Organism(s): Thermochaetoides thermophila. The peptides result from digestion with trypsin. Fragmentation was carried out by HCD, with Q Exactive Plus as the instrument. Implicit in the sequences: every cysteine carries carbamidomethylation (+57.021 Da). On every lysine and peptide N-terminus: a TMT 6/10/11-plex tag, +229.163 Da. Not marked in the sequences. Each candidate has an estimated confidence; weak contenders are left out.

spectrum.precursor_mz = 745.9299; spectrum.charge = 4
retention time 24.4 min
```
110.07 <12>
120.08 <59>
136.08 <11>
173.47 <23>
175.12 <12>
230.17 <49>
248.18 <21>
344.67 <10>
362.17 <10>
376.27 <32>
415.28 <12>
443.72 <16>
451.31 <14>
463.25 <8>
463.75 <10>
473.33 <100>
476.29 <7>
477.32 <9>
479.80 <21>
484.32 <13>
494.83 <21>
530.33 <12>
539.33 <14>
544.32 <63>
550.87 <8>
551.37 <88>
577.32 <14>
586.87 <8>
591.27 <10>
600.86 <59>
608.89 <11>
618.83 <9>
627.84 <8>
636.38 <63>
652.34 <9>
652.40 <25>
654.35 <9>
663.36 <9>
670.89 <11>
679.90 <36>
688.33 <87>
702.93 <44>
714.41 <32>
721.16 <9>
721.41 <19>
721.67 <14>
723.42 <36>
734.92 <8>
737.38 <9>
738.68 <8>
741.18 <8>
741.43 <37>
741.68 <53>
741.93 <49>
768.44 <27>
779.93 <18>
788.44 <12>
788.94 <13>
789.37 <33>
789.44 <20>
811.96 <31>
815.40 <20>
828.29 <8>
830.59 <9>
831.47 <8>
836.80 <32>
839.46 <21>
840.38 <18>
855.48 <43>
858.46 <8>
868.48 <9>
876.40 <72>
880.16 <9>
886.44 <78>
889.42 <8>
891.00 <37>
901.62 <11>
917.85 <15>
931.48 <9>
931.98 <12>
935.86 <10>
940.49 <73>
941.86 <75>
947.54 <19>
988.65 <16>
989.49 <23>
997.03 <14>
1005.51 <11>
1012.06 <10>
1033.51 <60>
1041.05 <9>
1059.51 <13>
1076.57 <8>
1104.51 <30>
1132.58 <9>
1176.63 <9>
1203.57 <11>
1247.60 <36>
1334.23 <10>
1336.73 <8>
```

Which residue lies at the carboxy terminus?
It is lysine (K).

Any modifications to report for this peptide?
Modifications to report: none.

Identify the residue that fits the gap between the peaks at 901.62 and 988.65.
Gap: 87.03 | Match: serine (S) | Residue mass: 87.03

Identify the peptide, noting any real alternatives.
{"IKEEELASSMTSDLSAKPK": 0.99}

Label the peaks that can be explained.
376.27	y1
473.33	y2
830.59	y3
901.62	y4
451.31	y4^2+
988.65	y5
494.83	y5^2+
551.37	y6^2+
608.89	y7^2+
652.40	y8^2+
702.93	y9^2+
768.44	y10^2+
811.96	y11^2+
855.48	y12^2+
891.00	y13^2+
947.54	y14^2+
1012.06	y15^2+
880.16	y18^3+
415.28	b3^2+
479.80	b4^2+
544.32	b5^2+
600.86	b6^2+
636.38	b7^2+
679.90	b8^2+
723.42	b9^2+
788.94	b10^2+
839.46	b11^2+
940.49	b13^2+
997.03	b14^2+
836.80	b17^3+
670.89	b8-H2O^2+
714.41	b9-H2O^2+
779.93	b10-H2O^2+
931.48	b13-H2O^2+
741.43	precursor-H2O^4+
741.68	precursor-NH3^4+
230.17	cleaved tag
741.93	precursor-NH3^4+ 13C
789.44	b10^2+ 13C
931.98	b13-H2O^2+ 13C

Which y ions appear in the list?
y1, y2, y3, y4, y5, y6, y7, y8, y9, y10, y11, y12, y13, y14, y15 and y18.

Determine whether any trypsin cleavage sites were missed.
1: after K2.

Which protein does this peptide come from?
Phosphoglycerate mutase-like protein (CTHT_0035340, G0S6R6, Chaetomium thermophilum), residues 59 to 77.